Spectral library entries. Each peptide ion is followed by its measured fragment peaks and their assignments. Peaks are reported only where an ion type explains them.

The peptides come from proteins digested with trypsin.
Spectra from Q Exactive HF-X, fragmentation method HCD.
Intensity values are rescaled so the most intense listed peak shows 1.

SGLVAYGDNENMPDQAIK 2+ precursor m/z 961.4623
129.104  0.06 y1-H2O+
130.088  0.07 y1-NH3+
136.077  0.09 imm Y
147.115  0.18 y1+
171.115  0.04 int(GL)
207.115  0.06 int(AY-CO)
230.153  0.04 a3+
235.111  0.04 int(AY)
258.148  1.00 b3+
260.200  0.12 y2+
270.184  0.04 int(GLV)
329.224  0.17 a4+
331.238  0.12 y3+
339.206  0.06 b4-H2O+
341.149  0.05 int(PDQ)
357.218  0.34 b4+
400.260  0.22 a5+
410.246  0.12 b5-H2O+
412.187  0.07 int(PDQA)
428.256  0.43 b5+
442.274  0.04 y4-NH3+
459.299  0.16 y4+
525.273  0.08 int(PDQAI)
563.325  0.07 a6+
573.311  0.05 b6-H2O+
574.327  0.05 y5+
591.320  0.11 b6+
671.380  0.96 y6+
747.837  0.08 y13++
802.422  0.19 y7+
916.467  0.20 y8+
1045.509  0.08 y9+
1159.556  0.17 y10+
1251.539  0.06 b12+
1274.583  0.12 y11+
1314.579  0.05 y12-NH3+
1331.606  0.68 y12+
1494.673  0.44 y13+
1565.711  0.34 y14+
ID confidence: 99%